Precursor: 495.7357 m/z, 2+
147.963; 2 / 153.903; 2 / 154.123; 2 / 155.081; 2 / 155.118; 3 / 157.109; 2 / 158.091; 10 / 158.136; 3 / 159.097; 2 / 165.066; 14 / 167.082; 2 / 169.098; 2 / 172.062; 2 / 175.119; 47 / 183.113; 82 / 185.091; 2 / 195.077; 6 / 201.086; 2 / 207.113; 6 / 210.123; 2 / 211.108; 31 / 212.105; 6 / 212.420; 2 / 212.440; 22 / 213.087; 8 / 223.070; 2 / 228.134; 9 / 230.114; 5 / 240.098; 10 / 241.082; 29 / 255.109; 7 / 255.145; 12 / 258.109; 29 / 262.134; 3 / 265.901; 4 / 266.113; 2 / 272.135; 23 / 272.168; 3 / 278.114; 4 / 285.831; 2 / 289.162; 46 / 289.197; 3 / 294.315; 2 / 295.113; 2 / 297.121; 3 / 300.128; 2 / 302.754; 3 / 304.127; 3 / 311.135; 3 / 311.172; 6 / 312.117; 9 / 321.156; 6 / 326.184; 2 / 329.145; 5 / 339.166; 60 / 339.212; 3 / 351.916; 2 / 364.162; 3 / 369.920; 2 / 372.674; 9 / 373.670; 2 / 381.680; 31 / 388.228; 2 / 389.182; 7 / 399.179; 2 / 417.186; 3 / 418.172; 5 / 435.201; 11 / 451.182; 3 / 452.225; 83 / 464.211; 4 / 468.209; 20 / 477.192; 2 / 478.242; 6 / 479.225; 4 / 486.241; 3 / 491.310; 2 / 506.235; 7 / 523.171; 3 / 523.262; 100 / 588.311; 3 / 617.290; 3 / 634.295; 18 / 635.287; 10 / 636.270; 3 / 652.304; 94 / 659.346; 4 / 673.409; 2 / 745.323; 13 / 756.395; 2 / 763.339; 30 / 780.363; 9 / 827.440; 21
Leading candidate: [-17.0265]-QVQEAYNR (prob. 99%)
PTMs: cyclisation to pyroglutamate on the N-terminus
Matched intensity: 72%
Cleavages seen: 6 of 7
From protein: Uncharacterized protein (CHLRE_06g278255v5, A0A2K3DPC8)
Species: Chlamydomonas reinhardtii
Measured neutral mass: 989.457 Da
Fragment matches: 157.109 -> y1-H2O, 158.091 -> y1-NH3, 175.119 -> y1, 183.113 -> a2, 201.086 -> internal EA, 211.108 -> b2, 228.134 -> internal VQ, 230.114 -> internal QE-CO, 240.098 -> internal QE-H2O, 258.109 -> internal QE, 262.134 -> y4++, 272.135 -> y2-NH3, 278.114 -> internal YN, 289.162 -> y2, 311.135 -> internal QEA-H2O, 311.172 -> a3, 321.156 -> b3-H2O, 329.145 -> internal QEA, 339.166 -> b3, 381.680 -> y6-H2O++, 435.201 -> y3-NH3, 451.182 -> b4-NH3, 452.225 -> y3, 468.209 -> b4, 506.235 -> y4-NH3, 523.262 -> y4, 634.295 -> y5-H2O, 652.304 -> y5, 763.339 -> y6-NH3, 780.363 -> y6

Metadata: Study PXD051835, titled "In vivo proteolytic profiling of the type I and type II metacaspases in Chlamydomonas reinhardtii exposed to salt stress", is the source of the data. Species sampled: Chlamydomonas reinhardtii. Conditions of this sample: material: cells; extract: N-terminal peptides enriched by strong cation exchange; mix: wild type (light label) and metacaspase mutant (heavy label). Proteins were digested with trypsin. Run on Q Exactive HF, fragmented with HCD.